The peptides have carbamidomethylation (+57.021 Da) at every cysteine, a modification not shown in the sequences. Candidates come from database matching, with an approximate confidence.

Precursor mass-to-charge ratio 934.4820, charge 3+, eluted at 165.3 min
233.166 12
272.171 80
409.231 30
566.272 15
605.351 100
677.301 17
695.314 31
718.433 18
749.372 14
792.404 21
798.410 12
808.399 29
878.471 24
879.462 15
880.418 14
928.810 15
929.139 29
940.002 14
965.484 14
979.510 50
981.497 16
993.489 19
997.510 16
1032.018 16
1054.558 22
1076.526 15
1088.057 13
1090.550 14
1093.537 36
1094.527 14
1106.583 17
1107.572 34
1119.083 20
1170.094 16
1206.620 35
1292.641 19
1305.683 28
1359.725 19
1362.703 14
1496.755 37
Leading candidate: ELWHEIN(+0.98)GLLVGFGQQTCLPVHPR
ID confidence: almost certain, 99%
PTMs: deamidation on N7
Elemental formula: C127H193N35O35S
Precursor mass error: +4.4 ppm
Intensity explained: 72%
Cleavages seen: 16 of 23
Neutral mass: 2800.424 Da
Peak identities:
- y2, 272.171
- y3, 409.231
- y5, 605.351
- y6, 718.433
- y7, 878.471
- y8, 979.510
- y9, 1107.572
- y11, 1292.641
- y13, 1496.755
- y14^2, 798.410
- y17^2, 940.002
- y18^2, 997.510
- b4, 566.272
- b5, 695.314
- b6, 808.399
- b9, 1093.537
- b10, 1206.620
- b11, 1305.683
- b12, 1362.703
- y9-17, 1090.550
- b5-18, 677.301
- prec-17^3, 928.810
- prec-17^3 M+1, 929.139

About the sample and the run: The sample analysed here came from Homo sapiens. The sample: strain: LoVo. The proteins underwent trypsin digestion. Ion dissociation was performed by HCD.